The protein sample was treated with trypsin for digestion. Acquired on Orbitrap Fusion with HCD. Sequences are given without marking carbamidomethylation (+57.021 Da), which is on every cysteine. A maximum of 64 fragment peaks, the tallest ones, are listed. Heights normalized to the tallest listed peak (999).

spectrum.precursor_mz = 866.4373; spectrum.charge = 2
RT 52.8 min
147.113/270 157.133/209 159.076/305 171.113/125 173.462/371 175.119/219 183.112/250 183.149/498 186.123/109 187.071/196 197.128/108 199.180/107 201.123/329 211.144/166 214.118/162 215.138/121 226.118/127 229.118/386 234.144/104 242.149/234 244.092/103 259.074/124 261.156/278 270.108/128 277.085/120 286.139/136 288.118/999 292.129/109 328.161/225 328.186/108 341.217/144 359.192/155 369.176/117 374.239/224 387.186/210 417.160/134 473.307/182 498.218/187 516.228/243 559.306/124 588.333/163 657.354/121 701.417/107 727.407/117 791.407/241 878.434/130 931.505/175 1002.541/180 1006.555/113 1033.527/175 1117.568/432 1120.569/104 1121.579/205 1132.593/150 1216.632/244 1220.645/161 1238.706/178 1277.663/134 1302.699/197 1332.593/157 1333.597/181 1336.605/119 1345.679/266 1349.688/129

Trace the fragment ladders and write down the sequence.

The precursor is at m/z 866.4373, its charge is 2+, and its neutral mass is 1730.860 Da.

Beginning at water plus a proton (19.018), read the y ions from the C-terminus:
y1 147.113: +128.095 = K
y2 261.156: +114.043 = N
y3 374.239: +113.083 = L/I
y4 473.307: +99.068 = V
y5 588.333: +115.026 = D
y6 701.417: +113.084 = L/I
y8 931.505: +230.088 = possibly E + T (order not shown)
y9 1002.541: +71.036 = A
y10 1117.568: +115.027 = D
y11 1216.632: +99.064 = V
y12 1345.679: +129.047 = E
Step from the last y ion to MH+: 386.19 = a stretch of undetermined residues

From a start of one proton (1.007), the b ions read from the N-terminal end:
b2 159.076: +158.069 = possibly A + S, or G + T (order not shown)
b3 288.118: +129.042 = E
b4 387.186: +99.068 = V
b5 516.228: +129.042 = E

So far the sequence reads {158.069}EVEVDA{230.088}LDVLNK, with masses in place of the unread parts. Any L could be I.

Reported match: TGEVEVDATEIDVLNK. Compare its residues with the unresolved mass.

158.069 = TG (calculated 158.069)
230.088 = TE (calculated 230.090)
Peptide mass: 1730.857 Da (calculated).

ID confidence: confident
Annotation: b3 288.118, y10 1117.568, b2 159.076, y2 261.156, y1 147.113, y12 1345.679, y11 1216.632, b5 516.228, y3 374.239, b4 387.186, b5-H2O 498.218, y4 473.307, y9 1002.541, y8 931.505, y5 588.333, a4 359.192, int. GEV 286.139, int. DATE 417.160, b3-H2O 270.108, b4-H2O 369.176, int. VEV 328.186, y6 701.417